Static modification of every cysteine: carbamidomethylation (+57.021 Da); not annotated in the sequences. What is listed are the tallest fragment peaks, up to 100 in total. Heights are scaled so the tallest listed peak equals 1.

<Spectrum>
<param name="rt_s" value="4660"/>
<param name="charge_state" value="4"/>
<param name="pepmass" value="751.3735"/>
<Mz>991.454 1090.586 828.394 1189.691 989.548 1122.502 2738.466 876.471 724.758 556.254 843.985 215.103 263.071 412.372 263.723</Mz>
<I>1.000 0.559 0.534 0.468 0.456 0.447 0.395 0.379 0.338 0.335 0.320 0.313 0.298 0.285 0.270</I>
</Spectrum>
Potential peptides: {"LVTHFDDYFM(+15.99)DVTNVVTLTEEELKK": "probable"}
Modified residues: oxidation on M10; Mass error: +0.6 ppm; Backbone bonds with an ion: 6 of 24; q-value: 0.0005; From protein: Basic juvenile hormone-suppressible protein 2-like (LOC113516016, A0A6J1WMG8); Location: 472-496; Neutral mass: 3001.465 Da
Peak labels: 215.103 is int. DV, 263.071 is int. M(+15.99)D, 828.394 is b7, 876.471 is y7, 989.548 is y8, 991.454 is b8, 1090.586 is y9, 1189.691 is y10

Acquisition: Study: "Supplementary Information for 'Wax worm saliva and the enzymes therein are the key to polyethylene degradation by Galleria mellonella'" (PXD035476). The sample under study is from Galleria mellonella. Experimental condition: material: saliva; time: larva; medium: beeswax. Digestion protease: trypsin. For these measurements the instrument was Q Exactive HF.